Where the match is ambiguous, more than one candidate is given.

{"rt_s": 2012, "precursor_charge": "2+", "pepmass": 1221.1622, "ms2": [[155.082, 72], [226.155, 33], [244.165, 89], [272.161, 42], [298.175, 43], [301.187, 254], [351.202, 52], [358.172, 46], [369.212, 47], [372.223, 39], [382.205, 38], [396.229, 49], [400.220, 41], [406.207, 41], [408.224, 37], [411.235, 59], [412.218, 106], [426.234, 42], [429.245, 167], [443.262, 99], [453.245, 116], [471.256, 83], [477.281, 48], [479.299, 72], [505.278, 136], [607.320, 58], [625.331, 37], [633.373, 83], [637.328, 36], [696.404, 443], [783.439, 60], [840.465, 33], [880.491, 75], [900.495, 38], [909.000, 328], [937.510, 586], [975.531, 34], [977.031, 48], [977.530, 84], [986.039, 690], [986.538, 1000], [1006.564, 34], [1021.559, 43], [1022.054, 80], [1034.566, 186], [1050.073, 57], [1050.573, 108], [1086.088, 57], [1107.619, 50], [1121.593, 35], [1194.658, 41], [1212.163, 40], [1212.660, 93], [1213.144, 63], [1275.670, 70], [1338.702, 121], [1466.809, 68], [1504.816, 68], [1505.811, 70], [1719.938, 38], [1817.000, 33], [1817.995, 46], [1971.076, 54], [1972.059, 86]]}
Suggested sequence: TGLAGAPGPPGVKGSSGLPGSPGIQGPK - almost certain, 99%
Explained intensity: 85%
Interpreted peaks: 986.538 is y22++ isotope; 986.039 is y22++; 937.510 is y10+; 696.404 is y7+; 909.000 is y20++; 301.187 is y3+; 429.245 is y4+; 505.278 is internal PGPPGV; 1338.702 is y15+; 453.245 is b6-H2O+; 1050.573 is y24++ isotope; 412.218 is y4-NH3+; 443.262 is a6+; 1212.660 is prec-NH3++; 244.165 is y2+; 977.530 is y22-NH3++; 471.256 is b6+; 1022.054 is y23++ isotope; 479.299 is internal PPGVK; 155.082 is internal PG; 1505.811 is b18+ isotope; 1466.809 is y16+; 1504.816 is b18+; 783.439 is y8+; 411.235 is y4-H2O+; 607.320 is b8-H2O+; 1050.073 is y24++; 1971.076 is y22+; 351.202 is internal PPGV; 1107.619 is y12+; 977.031 is y22-H2O++; 1817.995 is y20+ isotope; 1021.559 is y23++; 272.161 is b3+; 406.207 is internal PGPPG; 400.220 is b5+; 1194.658 is y13+; 1212.163 is prec-H2O++; 372.223 is a5+; 900.495 is y20-NH3++; 1719.938 is y19+; 382.205 is b5-H2O+; 625.331 is b8+; 975.531 is b12+; 226.155 is y2-H2O+; 840.465 is y9+; 1817.000 is y20+

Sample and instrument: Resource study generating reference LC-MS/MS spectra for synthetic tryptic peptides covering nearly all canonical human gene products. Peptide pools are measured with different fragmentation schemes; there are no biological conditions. Recorded for this sample: run type: standard. Fragmentation: HCD. The peptides are synthetic standards.